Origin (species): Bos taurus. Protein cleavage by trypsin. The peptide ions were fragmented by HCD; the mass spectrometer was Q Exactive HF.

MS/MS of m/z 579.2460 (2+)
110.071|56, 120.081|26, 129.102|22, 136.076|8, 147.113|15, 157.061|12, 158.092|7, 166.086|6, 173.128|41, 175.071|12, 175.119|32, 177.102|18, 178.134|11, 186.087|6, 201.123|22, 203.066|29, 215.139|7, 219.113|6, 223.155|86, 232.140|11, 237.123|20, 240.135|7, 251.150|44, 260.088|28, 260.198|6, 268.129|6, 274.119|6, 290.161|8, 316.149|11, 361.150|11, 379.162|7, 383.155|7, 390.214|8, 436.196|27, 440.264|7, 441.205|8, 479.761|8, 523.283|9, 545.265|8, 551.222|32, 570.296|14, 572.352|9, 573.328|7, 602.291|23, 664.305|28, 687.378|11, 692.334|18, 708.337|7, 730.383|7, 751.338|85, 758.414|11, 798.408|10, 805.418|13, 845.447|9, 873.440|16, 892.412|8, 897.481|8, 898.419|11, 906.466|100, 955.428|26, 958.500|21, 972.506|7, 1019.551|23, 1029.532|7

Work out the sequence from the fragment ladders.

Taking the precursor at m/z 579.2460 with its charge of 2+, we get a neutral mass of 1156.477 Da.

y series read C-terminus first; origin at water plus a proton (19.018):
y1 175.119: +156.101 = R
y3 436.196: +261.077 = possibly C(+57.02) + T, or M(+15.99) + N (order not shown)
y4 551.222: +115.026 = D
y5 664.305: +113.083 = L/I
y6 751.338: +87.033 = S
y8 955.428: +204.090 = possibly F + G (order not shown)
Remainder from the last y ion to MH+: 202.06 = possibly D + S (order not shown)

b ladder from the N-terminus, baseline proton = 1.007:
b2 203.066: +202.059 = possibly A + M, or D + S (order not shown)
b3 260.088: +57.022 = G

The complement of y 751.338 lies 147.07 from b 260.088: F

Together the steps give <202.059>GFSLD<261.077>R, with each open stretch written as its mass. I and L are not distinguished.

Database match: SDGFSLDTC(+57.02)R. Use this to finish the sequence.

202.059 = SD (calculated 202.059)
261.077 = TC(+57.02) (calculated 261.078)
Total: 1156.482 Da calculated, 1156.477 Da from the precursor.

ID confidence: confident, 99%
Identified fragments: [(120.081, "imm. F"), (158.092, "y1-NH3"), (175.071, "a2"), (175.119, "y1"), (203.066, "b2"), (260.088, "b3"), (316.149, "internal-SLD"), (436.196, "y3"), (551.222, "y4"), (664.305, "y5"), (751.338, "y6"), (955.428, "y8")]